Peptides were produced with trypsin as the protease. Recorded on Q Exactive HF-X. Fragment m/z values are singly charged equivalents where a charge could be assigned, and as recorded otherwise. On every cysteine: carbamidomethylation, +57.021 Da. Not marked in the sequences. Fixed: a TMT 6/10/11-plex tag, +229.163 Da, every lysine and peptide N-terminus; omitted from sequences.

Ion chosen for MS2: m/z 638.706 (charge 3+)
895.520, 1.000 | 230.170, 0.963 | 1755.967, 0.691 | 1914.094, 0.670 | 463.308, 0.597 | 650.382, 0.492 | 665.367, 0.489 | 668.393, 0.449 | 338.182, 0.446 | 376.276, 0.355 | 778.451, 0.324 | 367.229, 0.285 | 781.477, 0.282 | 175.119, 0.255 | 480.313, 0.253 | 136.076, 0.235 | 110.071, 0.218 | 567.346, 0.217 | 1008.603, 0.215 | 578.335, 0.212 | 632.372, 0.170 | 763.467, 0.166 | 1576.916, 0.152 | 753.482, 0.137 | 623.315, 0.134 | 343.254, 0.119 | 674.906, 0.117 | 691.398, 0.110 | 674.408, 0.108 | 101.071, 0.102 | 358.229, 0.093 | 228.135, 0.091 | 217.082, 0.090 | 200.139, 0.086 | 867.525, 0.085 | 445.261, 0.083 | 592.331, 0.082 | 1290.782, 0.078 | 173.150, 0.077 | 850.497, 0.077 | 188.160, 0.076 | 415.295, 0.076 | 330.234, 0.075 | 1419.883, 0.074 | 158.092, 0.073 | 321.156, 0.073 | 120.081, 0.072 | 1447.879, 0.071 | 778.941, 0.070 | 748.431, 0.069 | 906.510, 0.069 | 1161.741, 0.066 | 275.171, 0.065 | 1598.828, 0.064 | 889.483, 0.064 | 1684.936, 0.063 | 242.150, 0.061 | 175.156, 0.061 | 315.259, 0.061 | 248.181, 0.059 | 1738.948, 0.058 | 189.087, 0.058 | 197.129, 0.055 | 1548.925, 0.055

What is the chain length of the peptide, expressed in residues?
13 residues long.

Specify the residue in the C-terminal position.
That is lysine (K).

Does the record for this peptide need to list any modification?
Modifications to report: none.

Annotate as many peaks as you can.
{"376.276": "y1", "463.308": "y2", "578.335": "y3", "665.367": "y4", "778.451": "y5", "906.510": "y6", "367.229": "b1", "480.313": "b2", "567.346": "b3", "668.393": "b4", "781.477": "b5", "895.520": "b6", "1008.603": "b7", "889.483": "y6-NH3", "275.171": "b3-H2O++", "650.382": "b4-H2O", "763.467": "b5-H2O", "753.482": "a5", "867.525": "a6", "1914.094": "precursor", "189.087": "int(ST)", "200.139": "int(LN-CO)", "228.135": "int(LN)", "242.150": "int(IQ)", "101.071": "imm. Q", "110.071": "imm. H", "230.170": "intact tag"}

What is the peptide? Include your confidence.
#1 HISTLNIQLSDSK, 0.99

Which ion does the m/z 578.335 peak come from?
Identity of m/z 578.335: y3 - the last 3 residues (DSK), charge 1+.